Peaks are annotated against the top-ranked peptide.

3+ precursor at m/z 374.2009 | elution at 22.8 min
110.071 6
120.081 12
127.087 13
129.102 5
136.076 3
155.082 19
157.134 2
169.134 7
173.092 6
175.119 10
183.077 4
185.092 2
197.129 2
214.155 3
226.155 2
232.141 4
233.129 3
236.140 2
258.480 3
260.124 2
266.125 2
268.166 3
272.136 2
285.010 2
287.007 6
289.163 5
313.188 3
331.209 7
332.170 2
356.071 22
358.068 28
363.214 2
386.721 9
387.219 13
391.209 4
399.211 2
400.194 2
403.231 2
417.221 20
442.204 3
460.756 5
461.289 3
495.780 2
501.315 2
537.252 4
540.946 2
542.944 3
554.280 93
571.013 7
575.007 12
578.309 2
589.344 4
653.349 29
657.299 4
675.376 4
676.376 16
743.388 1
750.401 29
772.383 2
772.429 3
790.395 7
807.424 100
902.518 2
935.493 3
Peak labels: 175.119 [y1 +R], 289.163 [y2 +N], 417.221 [y3 +Q], 554.280 [y4 +H], 653.349 [y5 +V], 750.401 [y6 +P], 807.424 [y7 +G], 460.756 [y8^2 +I], 272.136 [y2-NH3], 399.211 [y3-H2O], 400.194 [y3-NH3], 537.252 [y4-NH3], 790.395 [y7-NH3], 183.077 [b2-H2O], 173.092 [a2], 127.087 [int(GP-CO)], 155.082 [int(GP)], 169.134 [int(PV-CO)], 197.129 [int(PV)], 266.125 [int(HQ)], 268.166 [int(IGP)], 391.209 [int(GPVH)], 110.071 [imm H]
Proposed peptide: EAIGPVHQNR [confident, 99%]
Modified residues: none | Formula: C47H77N17O15 | Calculated mass: 1119.5785 Da | Explained intensity: 64% | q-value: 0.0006 | Source protein: Phostensin (PPP1R18, Q6NYC8) | Organism: Homo sapiens | Stretches of unproven order: E1-A2

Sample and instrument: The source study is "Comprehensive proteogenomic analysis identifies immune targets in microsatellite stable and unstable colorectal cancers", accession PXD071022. The sample under study is from Homo sapiens. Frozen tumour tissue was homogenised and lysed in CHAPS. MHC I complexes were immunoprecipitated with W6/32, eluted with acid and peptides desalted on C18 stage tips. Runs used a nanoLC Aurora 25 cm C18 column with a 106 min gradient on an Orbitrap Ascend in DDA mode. Sample conditions: material: primary tumor tissue (colon); clinical group: colorectal adenocarcinoma; extract: HLA class I peptides (W6/32 immunoprecipitation). No digest: the peptides were measured without adding a protease. The mass spectrometer was Orbitrap Ascend.